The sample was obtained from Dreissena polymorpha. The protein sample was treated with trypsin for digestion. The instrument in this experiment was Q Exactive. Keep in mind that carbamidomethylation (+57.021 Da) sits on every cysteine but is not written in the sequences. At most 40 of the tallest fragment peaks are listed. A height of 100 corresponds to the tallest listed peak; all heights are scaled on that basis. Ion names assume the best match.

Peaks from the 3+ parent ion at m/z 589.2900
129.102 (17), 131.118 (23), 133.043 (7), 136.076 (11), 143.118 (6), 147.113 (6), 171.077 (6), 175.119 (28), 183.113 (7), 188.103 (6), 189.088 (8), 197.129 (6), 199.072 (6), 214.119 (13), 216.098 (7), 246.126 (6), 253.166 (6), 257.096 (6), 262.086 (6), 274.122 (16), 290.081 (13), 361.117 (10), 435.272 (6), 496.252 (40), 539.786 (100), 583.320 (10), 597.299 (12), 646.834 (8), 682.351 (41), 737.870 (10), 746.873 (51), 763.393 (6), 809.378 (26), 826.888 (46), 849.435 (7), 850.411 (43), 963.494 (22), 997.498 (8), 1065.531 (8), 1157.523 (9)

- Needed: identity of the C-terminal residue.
  Residue: arginine (R).

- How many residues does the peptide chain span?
  The peptide is 15 residues long.

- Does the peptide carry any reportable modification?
  No reportable modification.

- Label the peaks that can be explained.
  y1 at 175.119 | y4 at 496.252 | y7 at 809.378 | y9^2 at 539.786 | y10^2 at 597.299 | y11^2 at 646.834 | y12^2 at 682.351 | y13^2 at 746.873 | y14^2 at 826.888 | b2 at 274.122 | y13-H2O^2 at 737.870 | a2 at 246.126 | int. CE-CO at 262.086 | int. CE at 290.081 | int. CEA at 361.117 | imm. C(cam) at 133.043 | imm. Y at 136.076

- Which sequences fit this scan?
  ICEAVDLRPTDYSAR
Assignment confidence: 0.99